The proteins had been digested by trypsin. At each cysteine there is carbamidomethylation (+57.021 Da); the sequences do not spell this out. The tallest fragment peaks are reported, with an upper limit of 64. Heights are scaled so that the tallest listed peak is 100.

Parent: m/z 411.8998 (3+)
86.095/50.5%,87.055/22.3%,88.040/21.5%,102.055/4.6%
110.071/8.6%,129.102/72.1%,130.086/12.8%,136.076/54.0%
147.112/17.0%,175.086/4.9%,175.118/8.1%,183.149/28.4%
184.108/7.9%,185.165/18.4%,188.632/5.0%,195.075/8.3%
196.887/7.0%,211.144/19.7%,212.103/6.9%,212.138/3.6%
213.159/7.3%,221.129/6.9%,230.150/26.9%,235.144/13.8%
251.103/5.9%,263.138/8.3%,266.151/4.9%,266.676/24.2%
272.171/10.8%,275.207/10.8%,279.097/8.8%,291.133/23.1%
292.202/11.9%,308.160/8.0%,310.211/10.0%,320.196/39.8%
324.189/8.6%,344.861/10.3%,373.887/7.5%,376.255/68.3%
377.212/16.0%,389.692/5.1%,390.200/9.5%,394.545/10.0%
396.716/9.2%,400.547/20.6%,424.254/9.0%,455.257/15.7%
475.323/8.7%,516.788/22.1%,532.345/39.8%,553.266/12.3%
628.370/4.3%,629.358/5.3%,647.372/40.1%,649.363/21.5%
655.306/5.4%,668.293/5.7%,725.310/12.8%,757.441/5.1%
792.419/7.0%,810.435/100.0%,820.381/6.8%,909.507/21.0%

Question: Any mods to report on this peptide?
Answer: None.

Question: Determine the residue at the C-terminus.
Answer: Lysine (K).

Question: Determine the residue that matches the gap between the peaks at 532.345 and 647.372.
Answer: Gap of 115.027 observed, consistent with residue mass 115.027 for aspartate (D).

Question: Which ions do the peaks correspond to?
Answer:
86.095	immonium L/I
87.055	a1
88.040	immonium D
129.102	y1-H2O
130.086	y1-NH3
136.076	immonium Y
147.112	y1
183.149	PI-CO internal
184.108	a2
185.165	IV-CO internal
188.632	y3^2+
195.075	b2-NH3
211.144	PI internal
212.103	b2
212.138	TK-H2O internal
213.159	IV internal
230.150	TK internal
235.144	VY-CO internal
251.103	YD-CO internal
263.138	VY internal
266.676	y5^2+
275.207	y2
279.097	YD internal
308.160	b3-NH3
310.211	PIV internal
324.189	y6^2+
373.887	y10^3+
376.255	y3
396.716	y7-H2O^2+
424.254	b4
455.257	y8^2+
475.323	y4
532.345	y5
629.358	y6-H2O
647.372	y6
792.419	y7-H2O
810.435	y7
909.507	y8

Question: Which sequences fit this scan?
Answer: NPIVYDGVTKK
Probability: 99%